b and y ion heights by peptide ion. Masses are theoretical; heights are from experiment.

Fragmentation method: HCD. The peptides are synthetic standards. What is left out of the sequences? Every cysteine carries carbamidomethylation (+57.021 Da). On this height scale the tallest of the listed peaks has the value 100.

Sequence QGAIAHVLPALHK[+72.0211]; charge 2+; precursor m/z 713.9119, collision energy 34
110.0706/100.0 <Imm-H>
186.0873/52.8 <b2>
257.1244/70.6 <b3>
356.1928/21.9 <y2>
370.2085/15.5 <b4>
637.3668/35.5 <y5>
750.4509/34.5 <y6>
849.5193/39.4 <y7>

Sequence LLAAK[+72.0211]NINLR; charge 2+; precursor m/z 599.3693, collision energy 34
175.1190/16.7 <y1>
227.1754/13.7 <b2>
288.2030/5.0 <y2>
298.2125/1.6 <b3>
369.2496/7.4 <b4>
415.2481/4.1 <y6^2>
569.3657/1.6 <b5>
629.3729/100.0 <y5>
829.4890/74.8 <y6>

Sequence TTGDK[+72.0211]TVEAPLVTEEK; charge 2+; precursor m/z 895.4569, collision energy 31
147.1128/22.6 <y1>
203.1026/21.8 <b2>
260.1241/2.6 <b3>
276.1554/31.7 <y2>
375.1510/6.5 <b4>
405.1980/5.5 <y3>
488.2351/3.4 <b9^2>
506.2457/68.8 <y4>
575.2672/15.3 <b5>
605.3141/10.2 <y5>
676.3148/5.2 <b6>
693.3616/0.9 <b13^2>
718.3981/5.1 <y6>
775.3832/6.0 <b7>
815.4509/100.0 <y7>
886.4880/57.5 <y8>
1015.5306/92.2 <y9>
1114.5990/40.0 <y10>
1185.5997/2.5 <b11>
1215.6467/70.9 <y11>
1284.6682/1.0 <b12>
1415.7628/3.2 <y12>
1587.8112/1.6 <y14>

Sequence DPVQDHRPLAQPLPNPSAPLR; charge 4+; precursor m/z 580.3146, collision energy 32
175.1190/16.0 <y1>
193.1315/1.9 <y3^2>
213.0870/7.8 <b2>
288.2030/2.7 <y2>
312.1554/6.5 <b3>
320.6925/26.9 <y6^2>
377.1965/2.8 <b10^3>
385.2558/13.0 <y3>
419.8827/9.0 <b11^3>
424.7041/1.3 <b7^2>
426.2403/8.0 <y8^2>
440.2140/4.3 <b4>
456.2929/18.9 <y4>
482.7823/0.6 <y9^2>
529.7725/2.3 <b9^2>
543.3250/15.3 <y5>
555.2409/1.6 <b5>
565.2911/24.9 <b10^2>
629.3204/100.0 <b11^2>
640.3777/52.3 <y6>
677.8467/17.0 <b12^2>
715.3798/0.9 <b20^3>
734.3888/24.8 <b13^2>
735.9250/0.4 <y14^2>
754.4206/7.4 <y7>
782.9152/3.6 <b14^2>
839.9366/6.4 <b15^2>
848.4009/13.9 <b7>
851.4734/28.9 <y8>
888.4630/0.5 <b16^2>
945.4537/1.0 <b8>
1129.5748/1.9 <b10>
1257.6334/3.3 <b11>
1467.7703/0.1 <b13>

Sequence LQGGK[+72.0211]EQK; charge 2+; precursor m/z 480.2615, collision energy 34
147.1128/100.0 <y1>
242.1499/9.0 <b2>
275.1714/42.9 <y2>
356.1928/9.2 <b4>
404.2140/9.3 <y3>
661.3515/77.4 <y5>

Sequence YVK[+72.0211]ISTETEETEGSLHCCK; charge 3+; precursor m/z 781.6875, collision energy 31
147.1128/12.4 <y1>
263.1390/19.1 <b2>
463.2551/100.0 <b3>
467.1741/1.4 <y3>
576.3392/7.4 <b4>
663.3712/2.3 <b5>
770.3567/1.1 <b13^2>
870.4147/0.5 <b15^2>
1098.9749/18.5 <b18^2>

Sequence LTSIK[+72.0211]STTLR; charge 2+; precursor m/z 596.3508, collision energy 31
175.1190/19.8 <y1>
215.1390/35.1 <b2>
288.2030/6.4 <y2>
302.1711/10.9 <b3>
389.2269/26.8 <y6^2>
415.2551/2.2 <b4>
445.7689/14.1 <y7^2>
489.2849/6.4 <y8^2>
490.2984/17.9 <y4>
509.2950/0.5 <b9^2>
539.8088/4.0 <y9^2>
577.3304/90.0 <y5>
615.3712/0.7 <b5>
702.4033/0.2 <b6>
777.4465/100.0 <y6>
803.4509/0.1 <b7>
890.5306/28.1 <y7>
977.5626/93.2 <y8>
1078.6102/17.9 <y9>

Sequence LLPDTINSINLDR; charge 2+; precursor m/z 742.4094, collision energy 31
175.1190/86.3 <y1>
227.1754/41.9 <b2>
290.1459/17.7 <y2>
416.2196/3.6 <y7^2>
517.2729/25.0 <y4>
523.2855/0.7 <y9^2>
540.3028/3.5 <b5>
629.3253/100.0 <y11^2>
630.3569/37.6 <y5>
717.3890/33.1 <y6>
831.4319/93.3 <y7>
944.5160/30.5 <y8>
1045.5636/43.8 <y9>
1160.5906/22.4 <y10>
1257.6433/69.3 <y11>
1370.7274/7.9 <y12>

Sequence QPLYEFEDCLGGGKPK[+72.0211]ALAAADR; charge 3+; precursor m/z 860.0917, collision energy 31
175.1190/69.7 <y1>
181.0951/100.0 <y3^2>
226.1186/20.6 <b2>
252.1323/2.2 <y5^2>
290.1459/8.7 <y2>
339.2027/23.2 <b3>
361.1830/7.9 <y3>
432.2201/16.0 <y4>
444.2509/0.4 <y8^2>
492.7773/11.1 <y9^2>
503.2572/14.6 <y5>
556.8248/6.4 <y10^2>
613.8462/17.7 <y12^2>
631.3086/0.7 <b5>
642.3569/31.2 <y13^2>
687.3784/23.9 <y7>
698.8990/24.2 <y14^2>
778.3770/10.0 <b6>
797.8640/1.4 <b14^2>
984.5472/95.3 <y9>
1022.4465/2.6 <b8>
1112.6422/2.6 <y10>
1120.5363/4.8 <y20^2>
1145.0646/0.7 <b21^2>
1169.6637/2.9 <y11>
1177.0782/5.9 <y21^2>
1226.6852/6.4 <y12>
1283.7067/8.3 <y13>

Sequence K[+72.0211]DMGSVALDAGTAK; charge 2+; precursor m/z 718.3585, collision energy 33
147.1128/100.0 <y1>
316.1503/11.8 <b2>
447.1908/9.9 <b3>
562.2831/7.6 <y6>
690.3127/12.2 <b6>
761.3498/20.5 <b7>
874.4339/28.1 <b8>
989.4608/23.3 <b9>

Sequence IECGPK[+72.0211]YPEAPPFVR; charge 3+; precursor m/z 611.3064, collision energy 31
175.1190/100.0 <y1>
243.1339/16.3 <b2>
259.6579/5.8 <y4^2>
274.1874/4.2 <y2>
308.1843/57.6 <y5^2>
403.1646/3.8 <b3>
456.7505/47.2 <y8^2>
460.1860/19.3 <b4>
509.2391/5.8 <b8^2>
518.3085/34.4 <y4>
615.3613/78.1 <y5>
657.8054/6.1 <b11^2>
686.3984/53.9 <y6>
715.3774/5.7 <y12^2>
815.4410/34.7 <y7>
912.4938/66.7 <y8>
1017.4710/1.8 <b8>
1075.5571/12.2 <y9>
1275.6732/2.2 <y10>